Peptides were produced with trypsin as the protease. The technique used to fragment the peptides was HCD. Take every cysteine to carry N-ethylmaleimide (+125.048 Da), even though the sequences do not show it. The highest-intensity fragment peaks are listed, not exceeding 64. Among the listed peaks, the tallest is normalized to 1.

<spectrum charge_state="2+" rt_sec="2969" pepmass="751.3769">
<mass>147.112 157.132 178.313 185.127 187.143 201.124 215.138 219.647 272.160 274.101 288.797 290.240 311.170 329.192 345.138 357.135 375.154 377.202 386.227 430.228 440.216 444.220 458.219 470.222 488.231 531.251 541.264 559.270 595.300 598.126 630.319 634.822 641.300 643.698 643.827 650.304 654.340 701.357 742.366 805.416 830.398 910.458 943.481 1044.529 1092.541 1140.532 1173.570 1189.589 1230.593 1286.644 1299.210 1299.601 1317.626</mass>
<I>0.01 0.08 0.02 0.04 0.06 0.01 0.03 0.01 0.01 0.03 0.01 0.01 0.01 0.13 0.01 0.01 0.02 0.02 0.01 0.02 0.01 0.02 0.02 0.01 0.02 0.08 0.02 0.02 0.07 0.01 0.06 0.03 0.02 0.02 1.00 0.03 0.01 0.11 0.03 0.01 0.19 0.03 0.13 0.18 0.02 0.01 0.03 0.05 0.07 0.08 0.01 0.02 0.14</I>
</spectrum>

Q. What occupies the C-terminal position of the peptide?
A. Arginine, i.e. R.

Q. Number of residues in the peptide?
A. 15 residues.

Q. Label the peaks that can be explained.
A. 157.132 = a_2, 185.127 = b_2, 187.143 = internal TL-28, 201.124 = internal LS, 215.138 = internal TL, 272.160 = b_3, 274.101 = internal SGE, 311.170 = b_4-18, 329.192 = y_3, 430.228 = a_5, 440.216 = b_5-18, 444.220 = y_4, 458.219 = b_5, 531.251 = y_5, 541.264 = b_6-18, 559.270 = b_6, 630.319 = y_6, 654.340 = b_7-18, 701.357 = y_7, 742.366 = prec-18(2+), 830.398 = y_8, 943.481 = y_9, 1044.529 = y_10, 1173.570 = b_12, 1317.626 = y_13

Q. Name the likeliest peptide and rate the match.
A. ALSGETLEAVSDGPR (prob. 98%)